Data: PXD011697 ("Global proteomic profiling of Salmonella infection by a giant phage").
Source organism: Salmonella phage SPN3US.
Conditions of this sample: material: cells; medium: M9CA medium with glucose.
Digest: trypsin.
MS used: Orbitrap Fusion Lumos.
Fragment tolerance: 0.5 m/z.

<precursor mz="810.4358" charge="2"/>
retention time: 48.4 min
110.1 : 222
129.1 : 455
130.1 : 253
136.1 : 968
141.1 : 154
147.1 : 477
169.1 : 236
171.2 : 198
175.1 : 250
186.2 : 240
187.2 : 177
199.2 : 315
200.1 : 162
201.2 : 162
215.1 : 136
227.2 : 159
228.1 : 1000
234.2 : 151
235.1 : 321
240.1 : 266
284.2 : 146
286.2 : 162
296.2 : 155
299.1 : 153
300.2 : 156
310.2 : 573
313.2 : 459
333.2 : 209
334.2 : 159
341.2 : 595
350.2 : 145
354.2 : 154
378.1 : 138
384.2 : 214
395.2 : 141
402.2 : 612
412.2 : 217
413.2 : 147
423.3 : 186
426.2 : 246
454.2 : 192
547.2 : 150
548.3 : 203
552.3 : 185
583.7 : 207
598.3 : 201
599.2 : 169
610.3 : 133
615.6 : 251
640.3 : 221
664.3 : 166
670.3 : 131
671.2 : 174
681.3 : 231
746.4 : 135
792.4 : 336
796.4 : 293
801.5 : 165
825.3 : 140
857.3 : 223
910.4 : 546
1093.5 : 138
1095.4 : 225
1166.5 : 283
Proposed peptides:
- GGLILAK(cam)GGDEELYK - 0.90
Mods: carbamidomethylation on K7; Elemental formula: C72H118N18O24; Error: +0.3 ppm; Share of listed intensity explained: 47%; Bond coverage: 11 of 14; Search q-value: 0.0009; Neutral mass: 1618.857 Da; Order taken from the database: G1-L3
Fragment matches:
129.1  y1-H2O
136.1  imm. Y
147.1  y1
228.1  b3
310.2  y2
313.2  a4
341.2  b4
423.3  y3
426.2  a5
454.2  b5
548.3  y9^2+
552.3  y4
640.3  y11^2+
664.3  y5-NH3
681.3  y5
796.4  y6
801.5  parent-H2O^2+
910.4  y8
1095.4  y9
1166.5  y10